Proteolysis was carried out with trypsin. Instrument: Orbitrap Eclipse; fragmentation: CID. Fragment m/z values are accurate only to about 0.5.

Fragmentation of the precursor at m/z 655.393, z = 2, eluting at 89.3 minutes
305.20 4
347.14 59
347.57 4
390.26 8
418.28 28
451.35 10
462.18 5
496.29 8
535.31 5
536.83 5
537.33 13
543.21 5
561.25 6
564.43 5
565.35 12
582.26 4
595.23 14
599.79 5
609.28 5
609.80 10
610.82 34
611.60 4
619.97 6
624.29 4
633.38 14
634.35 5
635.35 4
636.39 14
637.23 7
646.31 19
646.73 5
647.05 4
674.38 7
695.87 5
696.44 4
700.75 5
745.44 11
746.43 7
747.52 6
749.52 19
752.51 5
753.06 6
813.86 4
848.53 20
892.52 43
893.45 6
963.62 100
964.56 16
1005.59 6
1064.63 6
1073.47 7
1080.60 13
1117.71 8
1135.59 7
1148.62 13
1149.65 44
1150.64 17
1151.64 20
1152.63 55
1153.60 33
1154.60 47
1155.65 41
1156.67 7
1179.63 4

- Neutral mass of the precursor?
  It is 1308.771 Da, since (m/z − 1.00728) × 2 gives that value.

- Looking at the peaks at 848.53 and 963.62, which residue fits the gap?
  The distance between the peaks is 115.09, which fits the residue mass of aspartate (D), 115.03.

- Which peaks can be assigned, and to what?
  y3 at 347.14, a1 at 390.26, b1 at 418.28, y4 at 462.18, a2 at 537.33, y5-H2O at 543.21, y5 at 561.25, b2 at 565.35, b3 at 636.39, b3 13C at 637.23, parent-H2O++ at 646.31, y6 at 674.38, y7 at 745.44, b4 at 749.52, b5 at 848.53, y8 at 892.52, y8 13C at 893.45, b6 at 963.62, b6 13C at 964.56, b7 at 1064.63, b8-H2O at 1117.71, b8 at 1135.59

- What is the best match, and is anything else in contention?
  * [+304.2071]-LFALVDTAR, 0.99

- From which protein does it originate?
  Uncharacterized protein (KY5_5325c, A0A291QFW0), residues 33 to 41.

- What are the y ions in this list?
  y3, y4, y5, y6, y7 and y8.

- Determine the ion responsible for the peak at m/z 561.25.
  The ion y5 accounts for m/z 561.25: the last 5 residues (VDTAR), charge 1+.